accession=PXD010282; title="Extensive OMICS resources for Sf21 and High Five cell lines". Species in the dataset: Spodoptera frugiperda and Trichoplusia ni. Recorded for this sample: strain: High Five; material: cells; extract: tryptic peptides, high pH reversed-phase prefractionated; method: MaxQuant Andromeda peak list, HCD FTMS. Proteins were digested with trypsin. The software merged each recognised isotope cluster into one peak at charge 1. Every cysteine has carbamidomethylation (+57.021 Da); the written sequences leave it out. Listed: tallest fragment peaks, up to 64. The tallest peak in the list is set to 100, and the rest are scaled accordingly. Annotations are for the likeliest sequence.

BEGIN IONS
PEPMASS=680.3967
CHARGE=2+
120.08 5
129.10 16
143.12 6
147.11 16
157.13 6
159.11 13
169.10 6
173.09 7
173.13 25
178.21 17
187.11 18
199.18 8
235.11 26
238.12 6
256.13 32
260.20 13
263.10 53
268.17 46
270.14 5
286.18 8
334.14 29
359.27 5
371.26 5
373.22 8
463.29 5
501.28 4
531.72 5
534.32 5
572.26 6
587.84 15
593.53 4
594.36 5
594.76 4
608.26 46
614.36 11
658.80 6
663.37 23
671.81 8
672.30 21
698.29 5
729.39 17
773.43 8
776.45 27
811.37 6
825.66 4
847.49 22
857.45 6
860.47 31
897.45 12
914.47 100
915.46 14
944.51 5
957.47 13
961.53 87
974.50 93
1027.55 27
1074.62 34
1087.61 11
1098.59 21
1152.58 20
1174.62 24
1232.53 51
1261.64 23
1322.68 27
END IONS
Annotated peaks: 961.53 = y9, 268.17 = b3-H2O, 1074.62 = y10, 776.45 = y7, 663.37 = y6, 847.49 = y8, 129.10 = y1-H2O, 147.11 = y1, 286.18 = b3, 173.09 = b2, 463.29 = y4, 534.32 = y5, 944.51 = y9-NH3, 594.36 = y11++
Putative peptide: ATLINAIEASTKK - 0.99
Molecular formula: C59H106N16O20 | Mass error: +1.4 ppm | Bond coverage: 9 of 12 | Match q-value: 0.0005 | Taxon: Trichoplusia ni | Precursor neutral mass: 1358.779 Da